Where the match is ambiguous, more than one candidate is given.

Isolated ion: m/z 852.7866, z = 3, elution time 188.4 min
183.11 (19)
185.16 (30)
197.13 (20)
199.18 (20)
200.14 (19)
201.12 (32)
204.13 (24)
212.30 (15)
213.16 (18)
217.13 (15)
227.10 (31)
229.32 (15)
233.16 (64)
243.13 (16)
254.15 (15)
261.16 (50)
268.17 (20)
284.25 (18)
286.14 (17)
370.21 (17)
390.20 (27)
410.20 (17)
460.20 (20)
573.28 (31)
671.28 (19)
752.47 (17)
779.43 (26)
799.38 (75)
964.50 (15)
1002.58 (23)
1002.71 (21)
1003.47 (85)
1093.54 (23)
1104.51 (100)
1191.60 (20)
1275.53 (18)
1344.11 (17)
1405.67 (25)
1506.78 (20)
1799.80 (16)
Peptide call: LLQGAGIVAQSISTITGFPEIMD[Dehydrated]GR (unlikely)
Precursor neutral mass: 2555.338 Da
Fragment ions: 199.18: a2, 370.21: int(LQGA), 460.20: y4, 573.28: y5, 752.47: b8, 799.38: y7, 1003.47: y9, 1104.51: y10, 1405.67: y13

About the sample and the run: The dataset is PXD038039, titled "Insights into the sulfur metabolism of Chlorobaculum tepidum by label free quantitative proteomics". Organism of origin: Chlorobaculum tepidum TLS. Experimental condition: material: whole cell lysate; time: 20 hours post incubation. Digestion of the proteins employed trypsin. Fragmentation was carried out by HCD.